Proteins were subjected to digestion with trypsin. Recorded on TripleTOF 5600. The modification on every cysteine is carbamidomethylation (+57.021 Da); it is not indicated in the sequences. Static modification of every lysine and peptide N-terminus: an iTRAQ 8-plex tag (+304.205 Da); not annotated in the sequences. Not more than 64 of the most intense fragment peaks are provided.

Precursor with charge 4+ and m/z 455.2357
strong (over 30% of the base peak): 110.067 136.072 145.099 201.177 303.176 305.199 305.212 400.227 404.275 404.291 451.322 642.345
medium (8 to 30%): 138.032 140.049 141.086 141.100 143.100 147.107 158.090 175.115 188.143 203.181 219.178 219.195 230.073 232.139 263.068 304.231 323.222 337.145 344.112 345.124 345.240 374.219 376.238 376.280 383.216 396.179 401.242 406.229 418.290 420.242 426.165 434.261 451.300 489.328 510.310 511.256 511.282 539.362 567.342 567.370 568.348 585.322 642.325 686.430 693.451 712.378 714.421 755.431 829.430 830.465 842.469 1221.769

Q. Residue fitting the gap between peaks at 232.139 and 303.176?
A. Observed difference: 71.037. Matching residue: alanine (A). Residue mass: 71.037.

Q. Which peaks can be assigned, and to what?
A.
- y1-NH3, 158.090
- y1, 175.115
- y2, 232.139
- y3, 303.176
- intact tag, 305.212
- a1, 376.280
- y4, 400.227
- b1, 404.275
- int YFD, 426.165
- y5-NH3, 511.256
- b2, 567.342
- y6, 585.322
- y7, 642.325
- a3, 686.430
- b3, 714.421
- y8, 755.431
- b4, 829.430

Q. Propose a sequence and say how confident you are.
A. VYFDM[Oxidation]SIGGQPAGR (prob. 99%)